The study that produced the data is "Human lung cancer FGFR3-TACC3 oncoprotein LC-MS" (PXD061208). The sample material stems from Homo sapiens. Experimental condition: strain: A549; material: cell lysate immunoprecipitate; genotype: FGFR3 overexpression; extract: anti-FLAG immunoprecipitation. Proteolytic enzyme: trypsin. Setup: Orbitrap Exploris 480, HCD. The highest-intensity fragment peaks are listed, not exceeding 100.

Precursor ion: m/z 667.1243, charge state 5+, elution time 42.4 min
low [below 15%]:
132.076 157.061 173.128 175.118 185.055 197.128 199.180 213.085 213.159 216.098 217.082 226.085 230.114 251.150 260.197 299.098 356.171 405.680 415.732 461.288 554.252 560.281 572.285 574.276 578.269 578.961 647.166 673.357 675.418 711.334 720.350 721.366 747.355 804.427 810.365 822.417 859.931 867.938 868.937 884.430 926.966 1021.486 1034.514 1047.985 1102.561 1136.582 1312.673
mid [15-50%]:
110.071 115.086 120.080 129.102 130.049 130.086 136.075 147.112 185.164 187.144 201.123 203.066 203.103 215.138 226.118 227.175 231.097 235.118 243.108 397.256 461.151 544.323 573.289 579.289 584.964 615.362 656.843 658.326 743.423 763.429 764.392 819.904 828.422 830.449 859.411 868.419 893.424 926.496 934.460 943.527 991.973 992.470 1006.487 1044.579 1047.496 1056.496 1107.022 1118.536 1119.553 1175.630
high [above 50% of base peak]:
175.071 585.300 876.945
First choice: DSNQTPHLLLTEDDPQSQHMTLSQAFHLK
Confidence in the match: almost certain, 99%
Next best: -
Modified residues: none | Calculated monoisotopic mass: 3330.5939 Da | Error: -2.6 ppm | Intensity explained: 72% | Bond coverage: 21 of 28 | Precursor neutral mass: 3330.585 Da
Labelled peaks: 147.112 [y1]; 260.197 [y2]; 397.256 [y3]; 544.323 [y4]; 615.362 [y5]; 743.423 [y6]; 830.449 [y7]; 415.732 [y7(2+)]; 943.527 [y8]; 1044.579 [y9]; 1175.630 [y10]; 1312.673 [y11]; 656.843 [y11(2+)]; 764.392 [y13(2+)]; 828.422 [y14(2+)]; 876.945 [y15(2+)]; 584.964 [y15(3+)]; 934.460 [y16(2+)]; 991.973 [y17(2+)]; 1056.496 [y18(2+)]; 1107.022 [y19(2+)]; 203.066 [b2]; 893.424 [b8]; 1006.487 [b9]; 129.102 [y1-H2O]; 130.086 [y1-NH3]; 926.496 [y8-NH3]; 819.904 [y14-NH3(2+)]; 867.938 [y15-H2O(2+)]; 868.419 [y15-NH3(2+)]; 1047.496 [y18-H2O(2+)]; 1047.985 [y18-NH3(2+)]; 185.055 [b2-H2O]; 299.098 [b3-H2O]; 1102.561 [b10-NH3]; 175.071 [a2]; 173.128 [int(LS-CO)]; 187.144 [int(LT-CO)]; 197.128 [int(LT-H2O)]; 199.180 [int(LL-CO)]; 201.123 [int(LS)]; 203.103 [int(TE-CO)]; 213.085 [int(DP)]; 215.138 [int(LT)]; 216.098 [int(QS)]; 226.118 [int(PQ)]; 227.175 [int(LL)]; 230.114 [int(QT)]; 231.097 [int(TE)]; 235.118 [int(PH)]; 243.108 [int(NQ)]; 251.150 [int(HL)]; 356.171 [int(AFH)]; 461.151 [int(TEDD)]; 461.288 [int(PHLL)]; 578.269 [int(PQSQH)]; 675.418 [int(PHLLLT)]; 110.071 [Imm-H]; 120.080 [Imm-F]; 585.300 [y15(3+) iso1]; 992.470 [y17(2+) iso1]